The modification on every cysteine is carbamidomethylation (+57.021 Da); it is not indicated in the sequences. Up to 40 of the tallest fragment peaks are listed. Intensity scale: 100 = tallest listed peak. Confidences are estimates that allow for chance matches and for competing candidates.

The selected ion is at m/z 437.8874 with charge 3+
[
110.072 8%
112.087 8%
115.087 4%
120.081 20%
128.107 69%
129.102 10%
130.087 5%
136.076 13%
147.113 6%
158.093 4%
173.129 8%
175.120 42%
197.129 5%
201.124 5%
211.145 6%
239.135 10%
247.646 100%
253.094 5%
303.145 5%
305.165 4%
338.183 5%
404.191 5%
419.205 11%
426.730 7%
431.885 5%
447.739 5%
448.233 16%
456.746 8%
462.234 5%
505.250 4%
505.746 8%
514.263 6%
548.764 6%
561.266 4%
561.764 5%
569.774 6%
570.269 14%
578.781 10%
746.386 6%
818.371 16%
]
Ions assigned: 175.120 y1 +R, 247.646 y3++ +YR, 456.746 y6++ +FRD, 514.263 y7++ +D, 578.781 y8++ +E, 818.371 b6, 158.093 y1-NH3, 239.135 y3-NH3++, 447.739 y6-H2O++, 448.233 y6-NH3++, 505.250 y7-H2O++, 505.746 y7-NH3++, 569.774 y8-H2O++, 570.269 y8-NH3++, 128.107 a1, 431.885 parent-H2O+++, 419.205 DFR internal, 112.087 immonium R-NH3, 120.081 immonium F, 136.076 immonium Y
Candidate: [Acetyl]-LEDFRDYRR (high, 90%)
Mods: acetylation on the N-terminus
Chemical formula: C57H86N18O18
Theoretical neutral mass: 1310.6367 Da
Explained intensity: 77%
Bond coverage: 5 of 8
Measured neutral mass: 1310.640 Da

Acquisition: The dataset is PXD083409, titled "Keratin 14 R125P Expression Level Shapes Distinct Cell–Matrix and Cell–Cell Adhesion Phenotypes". Biological source: Homo sapiens. The protease used was trypsin. MS used: Q Exactive HF.